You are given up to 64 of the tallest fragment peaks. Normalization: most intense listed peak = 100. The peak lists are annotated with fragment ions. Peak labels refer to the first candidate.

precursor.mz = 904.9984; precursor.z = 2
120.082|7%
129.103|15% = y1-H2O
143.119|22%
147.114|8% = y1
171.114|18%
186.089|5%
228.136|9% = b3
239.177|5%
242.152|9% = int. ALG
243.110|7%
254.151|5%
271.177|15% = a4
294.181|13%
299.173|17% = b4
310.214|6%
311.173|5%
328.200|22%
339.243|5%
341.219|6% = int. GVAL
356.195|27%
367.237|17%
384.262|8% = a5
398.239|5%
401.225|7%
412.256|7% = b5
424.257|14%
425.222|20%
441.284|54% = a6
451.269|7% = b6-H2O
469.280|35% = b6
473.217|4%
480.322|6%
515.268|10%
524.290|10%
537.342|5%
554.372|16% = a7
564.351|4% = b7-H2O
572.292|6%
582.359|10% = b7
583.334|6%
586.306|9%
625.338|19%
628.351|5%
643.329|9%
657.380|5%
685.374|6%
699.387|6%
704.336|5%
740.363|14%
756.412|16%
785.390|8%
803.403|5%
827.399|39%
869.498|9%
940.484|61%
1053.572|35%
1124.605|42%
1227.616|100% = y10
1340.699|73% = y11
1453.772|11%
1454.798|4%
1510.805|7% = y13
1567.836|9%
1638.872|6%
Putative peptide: AGVALGLLTHHYGN(deam)KEK
Conf.: weak, 40%
Neutral mass: 1807.982 Da

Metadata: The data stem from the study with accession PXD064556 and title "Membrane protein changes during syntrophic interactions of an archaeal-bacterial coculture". Species in the dataset: Nitratidesulfovibrio vulgaris str. Hildenborough and Methanococcus maripaludis S2. Recorded for this sample: material: whole cells; medium: CCMA medium, anaerobic, 37 °C; time: stationary phase. Peptides were produced with trypsin as the protease. Peptides were fragmented with HCD and the spectra were recorded on Orbitrap Exploris 480.